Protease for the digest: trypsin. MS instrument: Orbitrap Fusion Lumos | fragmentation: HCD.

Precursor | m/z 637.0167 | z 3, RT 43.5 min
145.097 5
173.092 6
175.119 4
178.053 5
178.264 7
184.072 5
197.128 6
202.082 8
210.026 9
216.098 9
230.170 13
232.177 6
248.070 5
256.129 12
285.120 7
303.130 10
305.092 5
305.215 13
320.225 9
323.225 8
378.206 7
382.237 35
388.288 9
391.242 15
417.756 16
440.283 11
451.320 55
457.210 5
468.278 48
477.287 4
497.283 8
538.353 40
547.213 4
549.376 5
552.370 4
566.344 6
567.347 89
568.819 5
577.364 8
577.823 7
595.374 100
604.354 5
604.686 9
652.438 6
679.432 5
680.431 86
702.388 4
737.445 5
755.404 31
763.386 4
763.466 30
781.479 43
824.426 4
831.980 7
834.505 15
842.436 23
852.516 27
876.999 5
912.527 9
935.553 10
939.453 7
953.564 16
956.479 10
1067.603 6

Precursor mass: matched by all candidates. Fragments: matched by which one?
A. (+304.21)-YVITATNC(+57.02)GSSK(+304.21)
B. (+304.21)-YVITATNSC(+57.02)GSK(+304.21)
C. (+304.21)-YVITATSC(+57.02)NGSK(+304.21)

(B)

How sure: confident
Fragment assignments: 145.097 internal TA-CO; 173.092 internal TA; 184.072 internal NS-H2O; 202.082 internal NS; 216.098 internal TN; 248.070 internal SC(+57.02); 285.120 internal TNS-H2O; 303.130 internal TNS; 305.092 internal SC(+57.02)G; 305.215 intact tag; 378.206 y4++; 440.283 a1; 451.320 y1; 468.278 b1; 538.353 y2; 567.347 b2; 577.364 y3-H2O; 595.374 y3; 652.438 a3; 680.431 b3; 755.404 y4; 763.466 b4-H2O; 781.479 b4; 824.426 y5-H2O; 834.505 b5-H2O; 842.436 y5; 852.516 b5; 935.553 b6-H2O; 939.453 y6-NH3; 953.564 b6; 956.479 y6; 1067.603 b7